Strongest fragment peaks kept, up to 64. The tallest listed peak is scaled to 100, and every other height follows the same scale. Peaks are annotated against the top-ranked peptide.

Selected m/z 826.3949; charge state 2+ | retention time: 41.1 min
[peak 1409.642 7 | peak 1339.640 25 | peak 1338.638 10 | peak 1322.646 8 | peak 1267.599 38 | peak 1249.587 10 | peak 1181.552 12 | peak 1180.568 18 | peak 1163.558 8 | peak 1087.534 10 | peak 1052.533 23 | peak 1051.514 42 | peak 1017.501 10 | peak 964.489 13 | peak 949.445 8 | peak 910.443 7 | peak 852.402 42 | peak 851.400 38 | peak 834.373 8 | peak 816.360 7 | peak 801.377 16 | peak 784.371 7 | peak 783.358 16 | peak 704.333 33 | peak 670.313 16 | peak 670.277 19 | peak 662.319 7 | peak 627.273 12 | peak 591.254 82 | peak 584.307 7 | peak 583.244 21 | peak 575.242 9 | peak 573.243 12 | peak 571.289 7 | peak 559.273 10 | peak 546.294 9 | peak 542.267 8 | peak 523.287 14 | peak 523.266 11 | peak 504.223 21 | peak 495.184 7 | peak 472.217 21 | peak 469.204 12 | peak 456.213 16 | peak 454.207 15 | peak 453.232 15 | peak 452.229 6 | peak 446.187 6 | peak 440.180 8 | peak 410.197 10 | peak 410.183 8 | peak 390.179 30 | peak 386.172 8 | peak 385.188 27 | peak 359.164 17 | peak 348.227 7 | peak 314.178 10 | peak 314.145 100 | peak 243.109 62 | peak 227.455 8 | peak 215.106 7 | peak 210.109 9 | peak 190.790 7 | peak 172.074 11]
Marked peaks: 390.179 -> y3 +HAY; 504.223 -> y4 +N; 591.254 -> y5 +S; 704.333 -> y6 +I; 851.400 -> y7 +F; 964.489 -> y8 +L; 1051.514 -> y9 +S; 1180.568 -> y10 +E; 1267.599 -> y11 +S; 1338.638 -> y12 +A; 172.074 -> b2 +[Carbamyl]-AG; 243.109 -> b3 +A; 314.145 -> b4 +A; 385.188 -> b5 +A; 472.217 -> b6 +S; 801.377 -> b9 +ESL; 573.243 -> y5-H2O; 834.373 -> y7-NH3; 1163.558 -> y10-NH3; 1249.587 -> y11-H2O; 454.207 -> b6-H2O; 583.244 -> b7-H2O; 670.277 -> b8-H2O; 783.358 -> b9-H2O; 410.183 -> internal-SNHA; 452.229 -> internal-ISNH
Sequences that fit:
- [Carbamyl]-AGAAASESLFISNHAY	likely, 80%
- something unlisted	long shot, 20%
Precursor neutral mass: 1650.775 Da

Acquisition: The specimen is from Ovis aries. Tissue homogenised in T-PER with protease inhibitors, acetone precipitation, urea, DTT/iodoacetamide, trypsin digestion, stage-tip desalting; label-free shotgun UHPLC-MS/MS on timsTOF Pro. The digestion used trypsin. Instrument for these spectra: timsTOF Pro.